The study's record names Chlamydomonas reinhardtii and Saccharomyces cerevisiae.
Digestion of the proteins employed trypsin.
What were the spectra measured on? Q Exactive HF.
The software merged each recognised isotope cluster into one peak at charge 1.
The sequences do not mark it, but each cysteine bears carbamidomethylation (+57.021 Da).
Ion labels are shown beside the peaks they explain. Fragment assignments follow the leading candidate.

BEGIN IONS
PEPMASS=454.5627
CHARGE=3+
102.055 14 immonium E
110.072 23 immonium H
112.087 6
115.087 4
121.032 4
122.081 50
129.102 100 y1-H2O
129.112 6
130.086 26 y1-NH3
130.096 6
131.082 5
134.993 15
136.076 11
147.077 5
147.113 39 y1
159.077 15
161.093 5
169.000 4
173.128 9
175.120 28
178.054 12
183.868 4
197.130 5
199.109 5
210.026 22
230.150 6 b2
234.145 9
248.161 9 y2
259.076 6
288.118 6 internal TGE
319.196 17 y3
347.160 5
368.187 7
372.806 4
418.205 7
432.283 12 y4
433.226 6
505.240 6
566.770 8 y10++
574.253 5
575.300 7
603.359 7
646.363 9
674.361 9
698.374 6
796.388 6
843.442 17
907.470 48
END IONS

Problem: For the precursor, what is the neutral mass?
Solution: Multiplying (m/z − 1.00728) by 3 gives a neutral mass of 1360.666 Da.

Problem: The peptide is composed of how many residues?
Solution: 12 residues long.

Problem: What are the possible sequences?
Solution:
1. KTGETM[Oxidation]EHIATK, 0.99

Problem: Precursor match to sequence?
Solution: Error +0.4 ppm vs. calculated m/z 454.5625.

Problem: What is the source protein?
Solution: Mitochondrial import inner membrane translocase subunit TIM44 (TIM44, Q01852, Saccharomyces cerevisiae), residues 111 to 122.